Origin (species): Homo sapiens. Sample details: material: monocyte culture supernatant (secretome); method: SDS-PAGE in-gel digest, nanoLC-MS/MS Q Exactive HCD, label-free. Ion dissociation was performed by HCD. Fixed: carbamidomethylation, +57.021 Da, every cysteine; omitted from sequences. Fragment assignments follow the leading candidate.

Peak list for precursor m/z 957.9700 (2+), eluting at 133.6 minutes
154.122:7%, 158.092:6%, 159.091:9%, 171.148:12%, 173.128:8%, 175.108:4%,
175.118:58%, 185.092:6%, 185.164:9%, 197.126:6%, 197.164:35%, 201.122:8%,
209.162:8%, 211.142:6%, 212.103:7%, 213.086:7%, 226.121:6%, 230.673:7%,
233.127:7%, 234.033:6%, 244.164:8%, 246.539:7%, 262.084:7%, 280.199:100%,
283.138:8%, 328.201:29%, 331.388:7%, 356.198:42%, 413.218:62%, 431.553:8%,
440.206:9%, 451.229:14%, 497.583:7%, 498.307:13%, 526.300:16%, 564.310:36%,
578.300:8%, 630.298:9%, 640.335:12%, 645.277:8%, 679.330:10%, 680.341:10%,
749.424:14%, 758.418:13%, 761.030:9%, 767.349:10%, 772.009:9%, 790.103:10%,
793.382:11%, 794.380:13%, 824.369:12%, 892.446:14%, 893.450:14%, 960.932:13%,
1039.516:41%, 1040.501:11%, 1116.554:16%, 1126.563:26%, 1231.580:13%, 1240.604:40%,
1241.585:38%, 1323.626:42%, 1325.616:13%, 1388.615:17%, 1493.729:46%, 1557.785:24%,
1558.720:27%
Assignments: y1 +R 175.118, y3 +FE 451.229, y4 +I 564.310, y5 +D 679.330, y6 +N 793.382, y7 +V 892.446, y8 +F 1039.516, y9 +S 1126.563, y10 +N 1240.604, y1-17 158.092, b2-17 226.121, y7 iso1 893.450
Assignment: [Carbamyl]-KAMGIMNSFVNDIFER - 90%
Mods: carbamylation on the N-terminus
Elemental formula: C83H131N23O25S2
Theoretical neutral mass: 1913.9128 Da
Mass error: +6.6 ppm
Backbone bonds with an ion: 9 of 15